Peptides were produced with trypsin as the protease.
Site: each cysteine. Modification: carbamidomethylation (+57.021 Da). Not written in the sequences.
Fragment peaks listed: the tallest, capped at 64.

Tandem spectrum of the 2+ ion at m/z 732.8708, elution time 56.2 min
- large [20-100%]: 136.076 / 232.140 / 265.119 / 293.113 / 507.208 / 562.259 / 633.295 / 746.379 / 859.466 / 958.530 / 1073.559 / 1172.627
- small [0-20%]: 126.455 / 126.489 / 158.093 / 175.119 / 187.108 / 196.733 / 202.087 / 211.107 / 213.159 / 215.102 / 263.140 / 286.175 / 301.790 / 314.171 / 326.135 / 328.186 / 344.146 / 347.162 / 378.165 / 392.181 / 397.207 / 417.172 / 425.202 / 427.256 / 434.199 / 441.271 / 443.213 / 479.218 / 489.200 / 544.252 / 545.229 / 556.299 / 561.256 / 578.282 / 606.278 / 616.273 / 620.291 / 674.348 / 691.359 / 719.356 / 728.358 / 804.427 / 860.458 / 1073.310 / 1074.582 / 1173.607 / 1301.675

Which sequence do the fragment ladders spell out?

The precursor's neutral mass is 1463.727 Da, given m/z 732.8708 and charge 2+.

We read the y series from the C-terminus, starting from water plus a proton (19.018):
y1 175.119: +156.101 = R
y2 232.140: +57.021 = G
y4 434.199: +202.059 = a gap consistent with A + M, or D + S
y5 562.259: +128.060 = Q
y6 633.295: +71.036 = A
y7 746.379: +113.084 = L/I
y8 859.466: +113.087 = L/I
y9 958.530: +99.064 = V
y10 1073.559: +115.029 = D
y11 1172.627: +99.068 = V
y12 1301.675: +129.048 = E
What remains between the final y ion and the whole peptide (MH+)? 163.06 = Y

b fragments, read from the N-terminus, starting with one proton (1.007):
b2 293.113: +292.106 = a gap consistent with E + Y
b3 392.181: +99.068 = V
b4 507.208: +115.027 = D
b5 606.278: +99.070 = V
b6 719.356: +113.078 = L/I

Sequence with mass gaps: YEVDVLLAQ{202.059}GR. Mass does not tell L from I, so L stands for either.

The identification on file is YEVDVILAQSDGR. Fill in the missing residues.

SD weighs 202.059, for the gap of 202.059.
Whole peptide: calculated 1463.726 Da, measured 1463.727.

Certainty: firm, 99%
Fragment ions: immonium Y 136.076, y1-NH3 158.093, y1 175.119, internal VD-CO 187.108, internal VI 213.159, internal VD 215.102, y2 232.140, a2 265.119, b2 293.113, internal VDV 314.171, internal EVD-H2O 326.135, internal DVI 328.186, internal EVD 344.146, b3 392.181, y4-NH3 417.172, internal VDVI 427.256, y4 434.199, internal DVIL 441.271, internal EVDV 443.213, b4-H2O 489.200, b4 507.208, y5-H2O 544.252, y5-NH3 545.229, y5 562.259, a5 578.282, b5 606.278, y6-NH3 616.273, y6 633.295, b6 719.356, y7 746.379, y8 859.466, y9 958.530, y10 1073.559, y11 1172.627, y12 1301.675